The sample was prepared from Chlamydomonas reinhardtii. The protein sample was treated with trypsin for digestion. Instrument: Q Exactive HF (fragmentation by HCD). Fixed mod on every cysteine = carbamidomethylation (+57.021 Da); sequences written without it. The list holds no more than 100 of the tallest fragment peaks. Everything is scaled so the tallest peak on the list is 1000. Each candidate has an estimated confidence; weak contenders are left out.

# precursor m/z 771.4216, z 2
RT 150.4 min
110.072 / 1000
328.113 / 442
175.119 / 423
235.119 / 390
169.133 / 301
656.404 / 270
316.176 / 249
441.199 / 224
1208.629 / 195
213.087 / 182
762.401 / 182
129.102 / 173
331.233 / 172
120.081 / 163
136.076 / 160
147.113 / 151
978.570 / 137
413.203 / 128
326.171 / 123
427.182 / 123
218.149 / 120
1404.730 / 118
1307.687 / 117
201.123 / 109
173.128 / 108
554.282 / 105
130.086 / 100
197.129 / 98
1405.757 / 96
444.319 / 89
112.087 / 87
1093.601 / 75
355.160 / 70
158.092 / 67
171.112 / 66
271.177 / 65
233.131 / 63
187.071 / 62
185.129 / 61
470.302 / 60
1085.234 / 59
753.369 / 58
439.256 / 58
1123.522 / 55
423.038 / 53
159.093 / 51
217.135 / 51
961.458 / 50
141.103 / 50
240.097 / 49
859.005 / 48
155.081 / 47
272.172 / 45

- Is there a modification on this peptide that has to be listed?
  No.

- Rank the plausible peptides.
    HPVDDMLGLYILR: probable

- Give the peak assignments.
  H immonium 110.072
R-NH3 immonium 112.087
Y immonium 136.076
y1-NH3 158.092
internal PV-CO 169.133
internal LG 171.112
y1 175.119
internal PV 197.129
b2 235.119
y2-NH3 271.177
b3-H2O 316.176
internal PVDD 427.182
precursor-H2O²⁺ 762.401
y8 978.570
y9 1093.601
b10-H2O 1123.522
y10 1208.629
y11 1307.687
y12 1404.730